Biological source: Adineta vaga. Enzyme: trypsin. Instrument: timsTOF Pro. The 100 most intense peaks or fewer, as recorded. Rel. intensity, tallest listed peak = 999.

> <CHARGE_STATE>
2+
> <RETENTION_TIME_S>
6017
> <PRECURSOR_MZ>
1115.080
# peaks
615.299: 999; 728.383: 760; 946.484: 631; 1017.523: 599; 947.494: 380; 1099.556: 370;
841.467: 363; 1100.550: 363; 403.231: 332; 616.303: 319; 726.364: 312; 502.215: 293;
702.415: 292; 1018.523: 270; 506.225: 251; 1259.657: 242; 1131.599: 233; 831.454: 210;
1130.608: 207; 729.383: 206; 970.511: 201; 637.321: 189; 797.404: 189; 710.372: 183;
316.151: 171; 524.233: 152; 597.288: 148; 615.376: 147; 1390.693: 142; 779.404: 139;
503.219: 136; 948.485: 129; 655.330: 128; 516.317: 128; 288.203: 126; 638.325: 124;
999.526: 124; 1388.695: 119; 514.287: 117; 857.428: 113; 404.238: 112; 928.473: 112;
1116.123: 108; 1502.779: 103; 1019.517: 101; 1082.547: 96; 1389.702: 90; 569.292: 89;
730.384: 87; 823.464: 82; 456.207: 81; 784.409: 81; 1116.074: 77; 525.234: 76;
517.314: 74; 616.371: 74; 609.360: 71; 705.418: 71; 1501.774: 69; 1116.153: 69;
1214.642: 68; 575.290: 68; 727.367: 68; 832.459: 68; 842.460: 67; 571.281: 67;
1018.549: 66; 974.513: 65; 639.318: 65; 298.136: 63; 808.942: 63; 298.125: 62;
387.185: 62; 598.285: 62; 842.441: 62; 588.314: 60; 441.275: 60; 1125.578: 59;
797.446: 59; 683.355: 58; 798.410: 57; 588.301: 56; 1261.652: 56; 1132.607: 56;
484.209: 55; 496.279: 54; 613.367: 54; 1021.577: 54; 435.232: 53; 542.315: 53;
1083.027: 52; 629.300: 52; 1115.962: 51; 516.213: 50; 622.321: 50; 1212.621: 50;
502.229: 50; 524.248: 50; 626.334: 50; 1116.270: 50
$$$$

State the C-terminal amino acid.
The residue is arginine (R).

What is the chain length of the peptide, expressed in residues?
It contains 20 residues.

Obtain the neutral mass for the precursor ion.
With 1.00728 as the proton mass, (m/z − 1.00728) × 2 = 2228.145 Da.

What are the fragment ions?
y2 288.20
b3 316.15
b4 387.19
y3 403.23
y3 M+1 404.24
b5-H2O 484.21
b5 502.22
b5 M+1 503.22
y4 516.32
b6-H2O 597.29
b6 615.30
b6 M+1 616.30
y6 702.42
b7-H2O 710.37
b7 728.38
b7 M+1 729.38
b7 M+2 730.38
b8-H2O 823.46
y7 831.45
y7 M+1 832.46
b8 841.47
y8-H2O 928.47
y8 946.48
y8 M+1 947.49
b9 970.51
y9 1017.52
y9 M+1 1018.52
b10 1099.56
b10 M+1 1100.55
y10 1130.61
y11 1259.66
y12 1388.70
y12 M+1 1389.70
y12 M+2 1390.69
y13 1501.77
y13 M+1 1502.78

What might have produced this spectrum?
DVTADLILEELADESVIDLR 99%

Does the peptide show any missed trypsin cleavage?
Missed sites: 0.

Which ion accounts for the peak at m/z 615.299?
m/z 615.299, ion b6, the first 6 residues (DVTADL), charge 1+.

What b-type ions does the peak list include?
b3, b4, b5, b6, b7, b8, b9 and b10.